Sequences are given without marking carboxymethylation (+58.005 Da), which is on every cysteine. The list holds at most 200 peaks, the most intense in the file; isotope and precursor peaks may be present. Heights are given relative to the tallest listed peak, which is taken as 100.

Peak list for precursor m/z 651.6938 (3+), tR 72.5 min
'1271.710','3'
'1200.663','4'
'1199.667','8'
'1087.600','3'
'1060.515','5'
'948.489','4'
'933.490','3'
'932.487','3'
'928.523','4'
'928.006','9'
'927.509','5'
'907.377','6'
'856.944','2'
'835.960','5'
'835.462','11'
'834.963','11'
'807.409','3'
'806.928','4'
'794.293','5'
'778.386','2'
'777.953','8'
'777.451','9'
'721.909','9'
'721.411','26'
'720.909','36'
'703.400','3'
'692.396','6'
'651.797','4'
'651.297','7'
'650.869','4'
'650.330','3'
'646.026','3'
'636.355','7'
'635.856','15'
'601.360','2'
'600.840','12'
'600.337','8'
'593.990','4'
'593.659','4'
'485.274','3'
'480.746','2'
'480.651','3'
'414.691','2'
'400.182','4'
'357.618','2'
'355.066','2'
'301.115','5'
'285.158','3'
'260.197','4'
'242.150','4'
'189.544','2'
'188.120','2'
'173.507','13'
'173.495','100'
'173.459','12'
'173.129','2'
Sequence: VGQDLGIAPTVIRDEELK
Match confidence: 0.90
Calculated mass: 1952.0579 Da | Error: +0.9 ppm | Matched intensity: 46% | Bond coverage: 8 of 17 | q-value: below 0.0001 | Precursor neutral mass: 1952.060 Da | Order taken from the database: G2-Q3, P9-E16, L17-K18
Labelled peaks: int(GIA) = 242.15; y2 = 260.20; b3 = 285.16; int(GQD) = 301.12; b4 = 400.18; y10²⁺ = 600.34; y11²⁺ = 635.86; y11²⁺ 13C = 636.36; prec-NH3³⁺ = 646.03; y12²⁺ = 692.40; y13²⁺ = 720.91; y13²⁺ 13C = 721.41; y13²⁺ 13C2 = 721.91; y14²⁺ = 777.45; y14²⁺ 13C = 777.95; y15²⁺ = 834.96; y15²⁺ 13C = 835.46; y15²⁺ 13C2 = 835.96; y17²⁺ = 927.51; y17²⁺ 13C = 928.01; y10 = 1199.67; y10 13C = 1200.66

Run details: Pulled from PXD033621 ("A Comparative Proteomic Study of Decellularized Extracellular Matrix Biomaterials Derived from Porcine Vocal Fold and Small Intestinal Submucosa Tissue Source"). This sample is of Sus scrofa origin. Sample conditions: material: vocal fold; treatment: native (not decellularized). Digest: trypsin. MS instrument: Orbitrap Fusion.